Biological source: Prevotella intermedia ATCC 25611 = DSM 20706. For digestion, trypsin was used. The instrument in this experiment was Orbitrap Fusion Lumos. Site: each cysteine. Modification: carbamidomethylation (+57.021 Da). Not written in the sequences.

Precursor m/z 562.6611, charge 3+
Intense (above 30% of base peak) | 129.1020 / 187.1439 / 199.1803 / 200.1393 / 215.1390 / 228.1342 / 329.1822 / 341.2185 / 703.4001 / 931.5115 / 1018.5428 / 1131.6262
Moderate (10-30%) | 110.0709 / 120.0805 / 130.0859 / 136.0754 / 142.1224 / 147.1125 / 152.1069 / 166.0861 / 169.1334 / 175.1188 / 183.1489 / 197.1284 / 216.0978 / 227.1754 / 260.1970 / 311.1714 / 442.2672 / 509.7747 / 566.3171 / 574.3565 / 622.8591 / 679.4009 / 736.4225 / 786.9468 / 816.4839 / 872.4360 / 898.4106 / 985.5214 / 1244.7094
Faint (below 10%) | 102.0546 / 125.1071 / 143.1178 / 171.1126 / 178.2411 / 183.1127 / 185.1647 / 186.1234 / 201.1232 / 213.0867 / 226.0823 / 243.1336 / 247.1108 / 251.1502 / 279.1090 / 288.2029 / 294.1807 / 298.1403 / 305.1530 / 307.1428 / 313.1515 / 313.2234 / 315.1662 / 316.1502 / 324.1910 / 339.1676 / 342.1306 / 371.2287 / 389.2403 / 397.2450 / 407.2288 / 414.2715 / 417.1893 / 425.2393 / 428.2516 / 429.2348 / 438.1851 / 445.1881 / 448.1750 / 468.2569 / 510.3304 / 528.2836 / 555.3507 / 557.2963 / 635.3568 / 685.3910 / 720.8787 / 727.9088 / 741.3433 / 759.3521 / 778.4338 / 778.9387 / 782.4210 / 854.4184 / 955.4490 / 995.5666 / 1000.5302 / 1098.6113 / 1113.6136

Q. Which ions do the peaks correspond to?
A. [(102.05, "imm. E"), (129.10, "y1-H2O"), (130.09, "y1-NH3"), (147.11, "y1"), (183.11, "int LS-H2O"), (186.12, "int GK"), (187.14, "a2"), (197.13, "b2-H2O"), (199.18, "int LL-CO"), (200.14, "int NL-CO"), (201.12, "int LS"), (215.14, "b2"), (216.10, "int TN"), (227.18, "int LL"), (228.13, "int NL"), (243.13, "int IE"), (260.20, "y2"), (298.14, "int LSD-H2O"), (311.17, "b3-H2O"), (315.17, "int EGK"), (316.15, "int LSD"), (329.18, "b3"), (341.22, "int NLL"), (371.23, "y3-H2O"), (389.24, "y3"), (414.27, "a4"), (425.24, "b4-NH3"), (428.25, "int IEGK"), (429.23, "int LLSD"), (442.27, "b4"), (509.77, "y9(2+)"), (555.35, "b5"), (566.32, "y10(2+)"), (574.36, "y5"), (622.86, "y11(2+)"), (679.40, "y12(2+)"), (685.39, "y6-H2O"), (703.40, "y6"), (727.91, "y13-NH3(2+)"), (736.42, "y13(2+)"), (778.43, "y14-NH3(2+)"), (778.94, "y14-NH3(2+) 13C"), (786.95, "y14(2+)"), (816.48, "y7"), (931.51, "y8"), (1000.53, "y9-H2O"), (1018.54, "y9"), (1113.61, "y10-H2O"), (1131.63, "y10"), (1244.71, "y11")]

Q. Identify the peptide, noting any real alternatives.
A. {"LTNLLLSDIEGKEIK": 0.99}

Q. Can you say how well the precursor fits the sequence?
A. +0.2 ppm, based on a calculated m/z of 562.6610.

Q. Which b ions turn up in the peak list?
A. b2, b3, b4 and b5.

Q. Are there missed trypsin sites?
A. n = 1; after K12.